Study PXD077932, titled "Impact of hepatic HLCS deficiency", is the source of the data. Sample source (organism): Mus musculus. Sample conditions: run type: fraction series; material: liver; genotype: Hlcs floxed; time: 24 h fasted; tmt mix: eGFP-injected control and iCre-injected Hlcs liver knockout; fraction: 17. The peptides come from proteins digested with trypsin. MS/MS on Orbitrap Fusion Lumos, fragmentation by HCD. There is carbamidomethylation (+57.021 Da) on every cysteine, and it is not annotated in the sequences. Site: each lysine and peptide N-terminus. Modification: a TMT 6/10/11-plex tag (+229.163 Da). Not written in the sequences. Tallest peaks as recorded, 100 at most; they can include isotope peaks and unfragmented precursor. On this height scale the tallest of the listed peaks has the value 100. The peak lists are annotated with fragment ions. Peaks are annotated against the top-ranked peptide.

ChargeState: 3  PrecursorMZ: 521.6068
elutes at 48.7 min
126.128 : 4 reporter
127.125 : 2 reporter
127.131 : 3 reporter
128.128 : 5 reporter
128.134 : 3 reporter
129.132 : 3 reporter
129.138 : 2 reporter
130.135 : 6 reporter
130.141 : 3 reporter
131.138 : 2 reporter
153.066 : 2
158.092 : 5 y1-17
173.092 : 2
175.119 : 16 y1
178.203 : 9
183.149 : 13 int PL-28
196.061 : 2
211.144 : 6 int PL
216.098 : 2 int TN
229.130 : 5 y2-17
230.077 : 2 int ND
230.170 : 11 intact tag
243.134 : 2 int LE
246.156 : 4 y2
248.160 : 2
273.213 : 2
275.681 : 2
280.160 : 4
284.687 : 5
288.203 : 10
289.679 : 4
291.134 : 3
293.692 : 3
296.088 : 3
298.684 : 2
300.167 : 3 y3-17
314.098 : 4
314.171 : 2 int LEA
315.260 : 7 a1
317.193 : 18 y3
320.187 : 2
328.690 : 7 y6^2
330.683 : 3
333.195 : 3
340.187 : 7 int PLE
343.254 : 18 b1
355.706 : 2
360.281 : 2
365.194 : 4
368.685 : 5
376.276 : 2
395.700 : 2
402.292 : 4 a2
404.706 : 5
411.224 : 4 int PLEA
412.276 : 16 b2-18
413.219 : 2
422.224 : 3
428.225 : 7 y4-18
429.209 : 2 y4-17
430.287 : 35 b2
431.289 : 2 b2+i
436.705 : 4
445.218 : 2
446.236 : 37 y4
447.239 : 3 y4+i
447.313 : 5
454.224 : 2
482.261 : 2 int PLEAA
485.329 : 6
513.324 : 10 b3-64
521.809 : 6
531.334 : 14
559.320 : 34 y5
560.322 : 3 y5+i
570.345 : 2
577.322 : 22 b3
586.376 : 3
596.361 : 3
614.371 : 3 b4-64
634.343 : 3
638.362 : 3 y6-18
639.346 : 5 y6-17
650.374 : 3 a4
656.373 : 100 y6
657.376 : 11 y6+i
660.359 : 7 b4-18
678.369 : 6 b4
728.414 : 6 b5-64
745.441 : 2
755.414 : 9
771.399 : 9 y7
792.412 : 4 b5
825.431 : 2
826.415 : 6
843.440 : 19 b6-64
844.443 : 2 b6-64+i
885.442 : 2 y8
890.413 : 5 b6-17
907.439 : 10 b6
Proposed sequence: LSM[Oxidation]TNDPLEAAR, near certain
Modified residues: oxidation on M3
Chemical formula: C62[13C]4H112N17[15N]O23S
Theoretical neutral mass: 1561.7973 Da
Protein: Ornithine transcarbamylase, mitochondrial (Otc, P11725)
Residues: 244-255
Organism: Mus musculus
Residues whose order the peaks leave open: none